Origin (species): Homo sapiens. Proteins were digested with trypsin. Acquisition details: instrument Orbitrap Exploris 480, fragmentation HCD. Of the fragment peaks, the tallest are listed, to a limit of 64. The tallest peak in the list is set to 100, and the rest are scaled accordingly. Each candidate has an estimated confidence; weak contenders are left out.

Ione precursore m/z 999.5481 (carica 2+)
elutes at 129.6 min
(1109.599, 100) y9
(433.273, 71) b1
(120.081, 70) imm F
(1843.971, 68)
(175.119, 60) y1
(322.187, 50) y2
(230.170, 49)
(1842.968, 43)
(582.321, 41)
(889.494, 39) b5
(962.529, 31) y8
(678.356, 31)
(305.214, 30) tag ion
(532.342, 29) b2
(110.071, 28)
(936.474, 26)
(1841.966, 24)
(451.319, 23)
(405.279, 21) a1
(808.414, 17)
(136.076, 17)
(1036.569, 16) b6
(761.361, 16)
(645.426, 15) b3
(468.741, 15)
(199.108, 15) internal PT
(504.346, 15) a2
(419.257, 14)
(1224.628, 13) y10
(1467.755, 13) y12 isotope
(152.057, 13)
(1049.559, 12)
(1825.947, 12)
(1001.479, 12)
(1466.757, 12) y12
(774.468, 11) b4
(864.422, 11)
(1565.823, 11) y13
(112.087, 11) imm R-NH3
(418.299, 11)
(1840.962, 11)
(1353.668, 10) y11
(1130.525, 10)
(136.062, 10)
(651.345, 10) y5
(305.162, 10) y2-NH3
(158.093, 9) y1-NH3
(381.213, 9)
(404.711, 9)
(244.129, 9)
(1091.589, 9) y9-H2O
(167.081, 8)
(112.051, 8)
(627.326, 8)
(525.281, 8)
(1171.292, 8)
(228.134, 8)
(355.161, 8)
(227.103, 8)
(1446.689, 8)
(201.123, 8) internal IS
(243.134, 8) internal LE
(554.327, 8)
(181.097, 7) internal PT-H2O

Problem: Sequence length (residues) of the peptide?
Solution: The peptide has 14 residues.

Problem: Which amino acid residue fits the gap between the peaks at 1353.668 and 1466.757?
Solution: Observed difference: 113.089. Matching residue: leucine or isoleucine (L/I). Residue mass: 113.084.

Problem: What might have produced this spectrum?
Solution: [TMTpro]-QVLEDFPTISLEFR
Confidence in the match: 99%

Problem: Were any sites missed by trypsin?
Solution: No missed cleavages.

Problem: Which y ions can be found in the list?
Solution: y1, y2, y5, y8, y9, y10, y11, y12 and y13.

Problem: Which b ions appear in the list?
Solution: b1, b2, b3, b4, b5 and b6.